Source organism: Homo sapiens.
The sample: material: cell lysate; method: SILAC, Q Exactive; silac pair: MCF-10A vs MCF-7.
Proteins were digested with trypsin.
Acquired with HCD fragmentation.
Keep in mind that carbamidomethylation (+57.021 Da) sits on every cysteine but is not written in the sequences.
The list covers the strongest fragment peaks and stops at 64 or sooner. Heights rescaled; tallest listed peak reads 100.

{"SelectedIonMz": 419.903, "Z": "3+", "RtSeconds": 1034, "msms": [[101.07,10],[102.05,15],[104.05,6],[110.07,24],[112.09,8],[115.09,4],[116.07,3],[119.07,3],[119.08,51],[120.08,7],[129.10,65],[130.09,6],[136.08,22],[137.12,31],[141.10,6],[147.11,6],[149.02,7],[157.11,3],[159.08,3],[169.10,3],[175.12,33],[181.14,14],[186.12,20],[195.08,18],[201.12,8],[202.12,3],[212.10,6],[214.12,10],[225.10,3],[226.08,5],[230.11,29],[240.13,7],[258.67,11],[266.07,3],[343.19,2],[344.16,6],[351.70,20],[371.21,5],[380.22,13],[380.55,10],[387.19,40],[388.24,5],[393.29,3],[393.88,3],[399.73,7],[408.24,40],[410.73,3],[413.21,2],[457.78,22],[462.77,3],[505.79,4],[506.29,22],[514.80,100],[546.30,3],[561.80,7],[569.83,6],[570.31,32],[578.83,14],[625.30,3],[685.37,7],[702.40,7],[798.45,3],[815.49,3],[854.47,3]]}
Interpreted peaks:
mz,ion
175.12,y1+ +R
388.24,y3+ +GR
258.67,y4++ +K
702.40,y6+ +GE
351.70,y6++
815.49,y7+ +L
408.24,y7++
457.78,y8++ +V
514.80,y9++ +N
578.83,y10++ +Q
230.11,b2+ +TQ
344.16,b3+ +N
157.11,y1-H2O+
371.21,y3-NH3+
685.37,y6-NH3+
343.19,y6-NH3++
798.45,y7-NH3+
399.73,y7-NH3++
505.79,y9-H2O++
506.29,y9-NH3++
569.83,y10-H2O++
570.31,y10-NH3++
212.10,b2-H2O+
202.12,a2+
186.12,int(KG)
214.12,int(NV)
101.07,immonium Q
102.05,immonium E
112.09,immonium R-NH3
Candidates, best first:
- TQNVLGEKGRR - 0.99
Mods: none
Elemental formula: C51H92N20O17
Calculated mass: 1256.6949 Da
Share of listed intensity explained: 54%
Bonds covered: 8 of 10
Protein: Small ribosomal subunit protein uS3 (RPS3, P23396)
Organism: Homo sapiens
Neutral mass: 1256.687 Da
Order not fixed by the main ion series: G6-E7, G9-R10